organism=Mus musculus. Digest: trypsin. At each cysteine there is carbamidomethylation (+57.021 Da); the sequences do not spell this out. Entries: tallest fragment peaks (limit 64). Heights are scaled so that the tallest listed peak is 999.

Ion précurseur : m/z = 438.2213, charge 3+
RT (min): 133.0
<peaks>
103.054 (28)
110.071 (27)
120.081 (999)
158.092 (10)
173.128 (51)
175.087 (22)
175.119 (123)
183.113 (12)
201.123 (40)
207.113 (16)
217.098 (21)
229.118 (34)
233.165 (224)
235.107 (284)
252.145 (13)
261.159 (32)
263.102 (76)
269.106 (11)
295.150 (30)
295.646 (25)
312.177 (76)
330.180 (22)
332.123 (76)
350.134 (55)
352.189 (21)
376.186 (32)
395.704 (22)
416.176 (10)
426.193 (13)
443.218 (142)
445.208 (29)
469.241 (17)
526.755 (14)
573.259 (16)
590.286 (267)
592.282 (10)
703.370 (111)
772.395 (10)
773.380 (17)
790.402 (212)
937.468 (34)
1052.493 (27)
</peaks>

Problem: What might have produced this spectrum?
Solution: FLDFSLFMHR
Probability correct: 99%

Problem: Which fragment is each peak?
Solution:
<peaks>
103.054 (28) unassigned
110.071 (27) imm. H
120.081 (999) imm. F
158.092 (10) y1-NH3
173.128 (51) internal SL-CO
175.087 (22) unassigned
175.119 (123) y1
183.113 (12) internal SL-H2O
201.123 (40) internal SL
207.113 (16) internal FS-CO
217.098 (21) internal FS-H2O
229.118 (34) internal LD
233.165 (224) a2
235.107 (284) internal FS
252.145 (13) unassigned
261.159 (32) b2
263.102 (76) internal DF
269.106 (11) internal MH
295.150 (30) y2-NH3
295.646 (25) y4++
312.177 (76) y2
330.180 (22) unassigned
332.123 (76) internal DFS-H2O
350.134 (55) internal DFS
352.189 (21) y5++
376.186 (32) b3
395.704 (22) y6++
416.176 (10) internal FMH
426.193 (13) y3-NH3
443.218 (142) y3
445.208 (29) unassigned
469.241 (17) y7++
526.755 (14) y8++
573.259 (16) y4-NH3
590.286 (267) y4
592.282 (10) unassigned
703.370 (111) y5
772.395 (10) y6-H2O
773.380 (17) y6-NH3
790.402 (212) y6
937.468 (34) y7
1052.493 (27) y8
</peaks>

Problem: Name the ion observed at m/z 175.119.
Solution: What appears at m/z 175.119 is y1, namely the last residue (R), charge 1+.

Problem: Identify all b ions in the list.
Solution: b2 and b3.

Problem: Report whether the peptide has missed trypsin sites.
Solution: Missed cleavages: none.